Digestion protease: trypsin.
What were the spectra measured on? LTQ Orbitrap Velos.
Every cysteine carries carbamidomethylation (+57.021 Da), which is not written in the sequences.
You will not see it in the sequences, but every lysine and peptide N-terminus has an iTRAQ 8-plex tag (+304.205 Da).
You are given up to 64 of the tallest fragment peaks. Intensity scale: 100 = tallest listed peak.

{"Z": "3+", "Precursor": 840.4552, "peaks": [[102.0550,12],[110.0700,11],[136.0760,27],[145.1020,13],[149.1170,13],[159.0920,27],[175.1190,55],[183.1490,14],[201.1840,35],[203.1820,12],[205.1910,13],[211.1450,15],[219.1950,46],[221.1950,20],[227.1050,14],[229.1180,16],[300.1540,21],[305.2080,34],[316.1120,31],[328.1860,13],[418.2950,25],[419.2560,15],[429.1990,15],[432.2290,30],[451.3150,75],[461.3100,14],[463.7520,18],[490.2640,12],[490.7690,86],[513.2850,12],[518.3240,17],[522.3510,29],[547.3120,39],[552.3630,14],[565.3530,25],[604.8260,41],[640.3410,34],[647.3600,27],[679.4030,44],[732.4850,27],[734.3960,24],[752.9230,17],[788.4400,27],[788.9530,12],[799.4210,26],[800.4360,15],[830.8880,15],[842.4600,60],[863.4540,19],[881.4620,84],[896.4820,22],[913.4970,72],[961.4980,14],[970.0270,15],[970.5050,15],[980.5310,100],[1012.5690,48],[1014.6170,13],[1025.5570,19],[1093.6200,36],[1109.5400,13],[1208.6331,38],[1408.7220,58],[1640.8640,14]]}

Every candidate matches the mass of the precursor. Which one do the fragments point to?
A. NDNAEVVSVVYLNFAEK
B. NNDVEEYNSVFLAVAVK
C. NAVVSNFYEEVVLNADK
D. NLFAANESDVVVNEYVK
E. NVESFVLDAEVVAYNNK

Which one? E, NVESFVLDAEVVAYNNK.

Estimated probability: 0.99
Peaks accounted for: y1 at 451.3150, y2 at 565.3530, y3 at 679.4030, y4 at 842.4600, y5 at 913.4970, y6 at 1012.5690, b1 at 419.2560, b2 at 518.3240, b3 at 647.3600, b4 at 734.3960, b5 at 881.4620, b6 at 980.5310, b7 at 1093.6200, b8 at 1208.6331, b10 at 1408.7220, y5-NH3 at 896.4820, b5-H2O at 863.4540, VE internal at 229.1180, LDA internal at 300.1540, DAE internal at 316.1120, VLD internal at 328.1860, LDAE internal at 429.1990, imm(E) at 102.0550, imm(Y) at 136.0760